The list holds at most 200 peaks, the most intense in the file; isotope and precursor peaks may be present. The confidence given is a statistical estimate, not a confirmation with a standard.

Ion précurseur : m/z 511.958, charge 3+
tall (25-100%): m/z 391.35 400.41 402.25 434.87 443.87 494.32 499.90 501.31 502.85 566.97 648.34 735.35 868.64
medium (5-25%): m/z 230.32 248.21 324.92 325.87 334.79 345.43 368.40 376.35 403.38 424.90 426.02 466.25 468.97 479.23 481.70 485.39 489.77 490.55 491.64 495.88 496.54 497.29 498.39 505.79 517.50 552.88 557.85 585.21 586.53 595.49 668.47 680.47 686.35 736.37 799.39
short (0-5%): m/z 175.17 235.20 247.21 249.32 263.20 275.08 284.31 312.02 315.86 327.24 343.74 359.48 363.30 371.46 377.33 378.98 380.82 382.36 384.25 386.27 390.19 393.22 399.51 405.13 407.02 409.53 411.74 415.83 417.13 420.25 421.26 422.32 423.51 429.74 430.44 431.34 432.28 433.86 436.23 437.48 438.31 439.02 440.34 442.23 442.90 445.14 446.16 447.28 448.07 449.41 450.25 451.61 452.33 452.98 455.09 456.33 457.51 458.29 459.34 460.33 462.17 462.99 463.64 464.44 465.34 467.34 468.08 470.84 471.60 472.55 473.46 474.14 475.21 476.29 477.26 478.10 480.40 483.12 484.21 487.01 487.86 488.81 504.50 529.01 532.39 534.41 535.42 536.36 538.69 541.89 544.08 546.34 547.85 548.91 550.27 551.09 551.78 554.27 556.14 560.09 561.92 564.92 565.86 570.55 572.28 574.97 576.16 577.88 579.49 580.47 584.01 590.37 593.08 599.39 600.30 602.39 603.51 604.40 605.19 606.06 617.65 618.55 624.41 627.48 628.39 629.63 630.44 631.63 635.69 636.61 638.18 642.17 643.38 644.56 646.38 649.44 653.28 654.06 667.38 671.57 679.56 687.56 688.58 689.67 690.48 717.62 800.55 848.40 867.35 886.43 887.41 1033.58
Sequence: (tmt)-GGPGSTLSFVGK(ac)R (prob. 99%)
Theoretical neutral mass: 1532.8514 Da
Explained intensity: 49%
Cleavages seen: 8 of 12
Protein: Telomerase RNA component interacting RNase (TRIR, Q9BQ61)
Protein's organism: Homo sapiens
Fragment matches:
- 175.17: y1
- 334.79: b6-H2O(2+)
- 368.40: y6(2+)
- 391.35: b7-H2O(2+)
- 400.41: b7(2+)
- 402.25: y3
- 403.38: y3 iso1
- 434.87: b8-H2O(2+)
- 443.87: b8(2+)
- 466.25: y8-H2O(2+)
- 501.31: y4
- 557.85: b10-H2O(2+)
- 566.97: b10(2+)
- 585.21: b5
- 595.49: b11(2+)
- 648.34: y5
- 649.44: y5 iso1
- 680.47: b12(2+)
- 686.35: b6
- 735.35: y6
- 736.37: y6 iso1
- 799.39: b7
- 800.55: b7 iso1
- 886.43: b8
- 887.41: b8 iso1
- 1033.58: b9

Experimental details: This sample is of Homo sapiens origin. The sample: material: cells; health: high grade serous ovarian cancer; extract: acetyl-lysine peptide enrichment (acetylome); multiplexed conditions: cell line pairs (platinum-sensitive and resistant), carboplatin 8 h, 24 h or vehicle, plus bridge channel. The proteins underwent trypsin digestion. Instrument: Orbitrap Fusion, CID. Fragments were measured at unit resolution, so match them within 0.5 m/z.